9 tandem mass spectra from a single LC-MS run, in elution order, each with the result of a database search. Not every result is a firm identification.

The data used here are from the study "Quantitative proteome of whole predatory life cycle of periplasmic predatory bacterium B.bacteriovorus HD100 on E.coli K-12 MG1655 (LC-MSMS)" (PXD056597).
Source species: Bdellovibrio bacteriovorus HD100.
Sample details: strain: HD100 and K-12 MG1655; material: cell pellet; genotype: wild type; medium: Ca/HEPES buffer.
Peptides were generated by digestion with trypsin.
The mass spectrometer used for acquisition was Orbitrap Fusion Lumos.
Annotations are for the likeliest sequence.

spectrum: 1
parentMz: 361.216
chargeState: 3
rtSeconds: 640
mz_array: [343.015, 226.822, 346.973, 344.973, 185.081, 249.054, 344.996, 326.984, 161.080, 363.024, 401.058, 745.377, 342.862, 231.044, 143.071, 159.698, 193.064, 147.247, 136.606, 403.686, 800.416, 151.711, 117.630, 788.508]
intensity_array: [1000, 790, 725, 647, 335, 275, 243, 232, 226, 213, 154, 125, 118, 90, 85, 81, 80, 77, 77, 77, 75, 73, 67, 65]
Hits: no peptide assigned

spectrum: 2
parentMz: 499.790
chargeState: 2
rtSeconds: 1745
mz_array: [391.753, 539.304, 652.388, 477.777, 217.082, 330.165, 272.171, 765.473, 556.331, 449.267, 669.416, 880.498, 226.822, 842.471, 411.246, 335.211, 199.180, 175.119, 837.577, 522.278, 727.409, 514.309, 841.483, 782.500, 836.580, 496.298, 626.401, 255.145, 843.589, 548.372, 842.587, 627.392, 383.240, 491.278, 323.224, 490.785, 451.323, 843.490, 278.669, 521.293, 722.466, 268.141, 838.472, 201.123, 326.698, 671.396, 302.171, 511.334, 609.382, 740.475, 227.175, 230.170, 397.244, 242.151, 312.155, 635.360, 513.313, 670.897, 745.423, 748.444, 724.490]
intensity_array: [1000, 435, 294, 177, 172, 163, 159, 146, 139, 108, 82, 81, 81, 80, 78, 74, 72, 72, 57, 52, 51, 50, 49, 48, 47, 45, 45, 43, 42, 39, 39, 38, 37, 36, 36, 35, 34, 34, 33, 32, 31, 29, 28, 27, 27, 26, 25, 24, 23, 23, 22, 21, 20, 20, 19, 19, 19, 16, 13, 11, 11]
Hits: no reliable match

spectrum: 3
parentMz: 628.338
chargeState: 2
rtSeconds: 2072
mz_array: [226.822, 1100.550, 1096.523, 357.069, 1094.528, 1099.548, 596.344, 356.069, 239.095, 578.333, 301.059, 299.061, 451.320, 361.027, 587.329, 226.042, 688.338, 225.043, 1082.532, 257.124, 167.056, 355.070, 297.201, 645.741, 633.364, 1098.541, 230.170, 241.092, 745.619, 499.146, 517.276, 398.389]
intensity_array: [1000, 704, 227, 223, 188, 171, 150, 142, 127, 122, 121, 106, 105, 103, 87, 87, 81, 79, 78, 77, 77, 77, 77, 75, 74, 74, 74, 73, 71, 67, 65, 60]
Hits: unknown

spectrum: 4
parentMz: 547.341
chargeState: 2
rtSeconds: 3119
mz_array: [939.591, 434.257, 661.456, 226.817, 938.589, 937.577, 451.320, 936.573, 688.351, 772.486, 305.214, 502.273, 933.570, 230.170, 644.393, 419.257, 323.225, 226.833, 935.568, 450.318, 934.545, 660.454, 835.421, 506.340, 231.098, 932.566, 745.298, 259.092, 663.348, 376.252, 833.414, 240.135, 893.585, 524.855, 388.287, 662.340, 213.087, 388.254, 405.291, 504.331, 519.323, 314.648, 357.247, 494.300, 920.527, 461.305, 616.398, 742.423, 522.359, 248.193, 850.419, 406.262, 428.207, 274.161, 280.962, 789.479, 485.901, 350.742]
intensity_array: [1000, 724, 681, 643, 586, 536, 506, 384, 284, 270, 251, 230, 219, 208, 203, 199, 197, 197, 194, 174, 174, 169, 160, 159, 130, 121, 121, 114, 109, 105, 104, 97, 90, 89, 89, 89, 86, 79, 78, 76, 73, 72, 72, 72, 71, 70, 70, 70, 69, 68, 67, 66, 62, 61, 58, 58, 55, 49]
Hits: none found

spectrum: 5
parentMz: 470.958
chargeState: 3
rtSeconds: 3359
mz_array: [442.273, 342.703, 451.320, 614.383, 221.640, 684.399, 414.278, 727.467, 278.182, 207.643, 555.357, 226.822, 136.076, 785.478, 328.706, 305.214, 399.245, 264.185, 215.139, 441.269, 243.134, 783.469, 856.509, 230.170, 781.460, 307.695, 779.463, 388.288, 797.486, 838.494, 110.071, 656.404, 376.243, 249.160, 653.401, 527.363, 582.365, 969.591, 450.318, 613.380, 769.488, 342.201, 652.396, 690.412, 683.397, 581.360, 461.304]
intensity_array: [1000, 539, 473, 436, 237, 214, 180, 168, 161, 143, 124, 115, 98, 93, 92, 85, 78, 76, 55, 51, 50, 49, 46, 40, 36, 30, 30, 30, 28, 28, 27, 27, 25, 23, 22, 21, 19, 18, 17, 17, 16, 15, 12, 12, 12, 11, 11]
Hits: no confident match

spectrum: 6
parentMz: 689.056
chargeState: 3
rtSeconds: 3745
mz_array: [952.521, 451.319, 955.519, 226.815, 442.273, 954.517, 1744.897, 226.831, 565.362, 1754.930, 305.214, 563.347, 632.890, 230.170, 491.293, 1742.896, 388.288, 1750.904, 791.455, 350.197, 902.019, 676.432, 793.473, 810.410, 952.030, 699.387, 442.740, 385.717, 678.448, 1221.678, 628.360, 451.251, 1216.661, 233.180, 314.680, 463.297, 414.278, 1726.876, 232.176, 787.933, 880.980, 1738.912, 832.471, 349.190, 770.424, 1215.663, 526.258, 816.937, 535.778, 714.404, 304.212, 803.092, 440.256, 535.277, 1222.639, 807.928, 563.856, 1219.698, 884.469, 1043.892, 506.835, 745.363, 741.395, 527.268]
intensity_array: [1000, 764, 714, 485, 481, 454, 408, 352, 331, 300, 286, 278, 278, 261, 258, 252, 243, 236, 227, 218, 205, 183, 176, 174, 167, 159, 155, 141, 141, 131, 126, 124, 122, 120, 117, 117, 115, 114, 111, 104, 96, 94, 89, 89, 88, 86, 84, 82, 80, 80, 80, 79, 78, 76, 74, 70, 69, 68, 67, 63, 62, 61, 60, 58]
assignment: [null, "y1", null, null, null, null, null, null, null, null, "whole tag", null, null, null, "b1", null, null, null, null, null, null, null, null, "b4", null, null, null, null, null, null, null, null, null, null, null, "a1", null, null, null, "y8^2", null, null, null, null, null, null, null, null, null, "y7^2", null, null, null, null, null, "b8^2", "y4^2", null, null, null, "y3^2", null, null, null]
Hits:
1. [+304.2071]-WFGDENEK[+304.2071]K[+304.2071], 90%
PTMs: a TMTpro tag on the N-terminus, a TMTpro tag on K8 and a TMTpro tag on K9
Intensity explained: 16%
Cleavages seen: 6 of 8

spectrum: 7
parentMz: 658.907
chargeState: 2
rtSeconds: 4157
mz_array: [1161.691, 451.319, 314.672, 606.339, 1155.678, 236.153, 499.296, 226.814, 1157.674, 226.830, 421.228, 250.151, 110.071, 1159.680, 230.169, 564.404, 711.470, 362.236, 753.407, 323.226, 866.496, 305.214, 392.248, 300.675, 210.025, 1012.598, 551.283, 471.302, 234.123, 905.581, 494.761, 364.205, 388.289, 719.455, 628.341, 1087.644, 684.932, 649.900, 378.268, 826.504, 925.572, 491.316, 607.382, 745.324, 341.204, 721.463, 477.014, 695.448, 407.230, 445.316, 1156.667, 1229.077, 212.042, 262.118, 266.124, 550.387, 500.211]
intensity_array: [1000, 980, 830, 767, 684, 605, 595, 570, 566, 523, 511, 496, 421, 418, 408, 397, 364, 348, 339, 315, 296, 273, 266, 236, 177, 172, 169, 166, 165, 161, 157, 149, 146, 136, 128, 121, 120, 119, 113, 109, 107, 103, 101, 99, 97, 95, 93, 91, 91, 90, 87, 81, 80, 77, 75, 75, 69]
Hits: no reliable match

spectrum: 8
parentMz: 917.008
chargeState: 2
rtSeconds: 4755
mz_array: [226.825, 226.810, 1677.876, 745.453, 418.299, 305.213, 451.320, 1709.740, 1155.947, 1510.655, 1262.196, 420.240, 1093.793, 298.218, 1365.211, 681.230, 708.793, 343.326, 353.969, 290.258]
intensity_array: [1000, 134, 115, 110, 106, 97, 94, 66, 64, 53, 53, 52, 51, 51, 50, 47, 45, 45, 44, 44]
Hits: unidentified

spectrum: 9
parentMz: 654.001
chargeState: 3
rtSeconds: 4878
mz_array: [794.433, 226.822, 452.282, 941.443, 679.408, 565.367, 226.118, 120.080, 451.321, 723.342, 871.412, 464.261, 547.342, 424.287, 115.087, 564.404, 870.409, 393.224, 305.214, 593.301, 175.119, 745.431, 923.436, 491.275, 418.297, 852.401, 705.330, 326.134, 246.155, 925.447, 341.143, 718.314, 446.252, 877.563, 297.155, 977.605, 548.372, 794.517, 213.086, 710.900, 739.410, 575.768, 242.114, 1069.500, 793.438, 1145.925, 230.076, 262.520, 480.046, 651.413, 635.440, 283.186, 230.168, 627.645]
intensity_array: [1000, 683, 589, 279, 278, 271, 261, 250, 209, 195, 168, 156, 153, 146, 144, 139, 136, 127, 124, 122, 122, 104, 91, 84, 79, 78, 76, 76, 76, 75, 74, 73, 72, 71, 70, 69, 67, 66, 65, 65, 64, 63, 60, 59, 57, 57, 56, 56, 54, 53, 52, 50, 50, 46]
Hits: no confident match